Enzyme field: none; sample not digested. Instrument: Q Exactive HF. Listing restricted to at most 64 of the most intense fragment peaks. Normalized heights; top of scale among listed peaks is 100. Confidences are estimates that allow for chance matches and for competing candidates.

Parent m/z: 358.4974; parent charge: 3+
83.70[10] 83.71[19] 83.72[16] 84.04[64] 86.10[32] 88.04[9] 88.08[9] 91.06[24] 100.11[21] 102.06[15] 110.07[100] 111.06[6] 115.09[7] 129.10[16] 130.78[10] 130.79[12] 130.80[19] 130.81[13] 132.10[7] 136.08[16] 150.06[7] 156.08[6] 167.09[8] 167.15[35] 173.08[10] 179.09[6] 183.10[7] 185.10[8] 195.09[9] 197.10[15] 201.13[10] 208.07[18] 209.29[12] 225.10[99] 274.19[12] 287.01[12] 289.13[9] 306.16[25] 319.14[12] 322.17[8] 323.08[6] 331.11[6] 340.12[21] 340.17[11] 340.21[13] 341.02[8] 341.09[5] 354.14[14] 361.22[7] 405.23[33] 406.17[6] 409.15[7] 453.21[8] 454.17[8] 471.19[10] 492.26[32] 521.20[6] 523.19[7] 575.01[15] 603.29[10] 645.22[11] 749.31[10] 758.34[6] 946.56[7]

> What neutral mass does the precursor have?
First m/z − 1.00728, then × 3: 1072.470 Da.

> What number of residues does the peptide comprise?
9 residues long.

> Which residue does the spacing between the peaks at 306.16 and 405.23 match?
The match is valine (V): gap 99.07, residue mass 99.07.

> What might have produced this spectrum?
SHDNQSVRM
Probability: 0.99
Not ruled out: n/a

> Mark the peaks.
y1 150.06
y2 306.16
y3 405.23
y4 492.26
b2 225.10
b3 340.12
b4 454.17
y2-NH3 289.13
y5-NH3 603.29
a2 197.10
imm Q-NH3 84.04
imm D 88.04
imm H 110.07

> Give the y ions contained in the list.
y1, y2, y3 and y4.

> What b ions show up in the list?
b2, b3 and b4.

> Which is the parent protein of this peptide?
tRNA methyltransferase 10 homolog A (TRMT10A, Q8TBZ6), residues 289 to 297.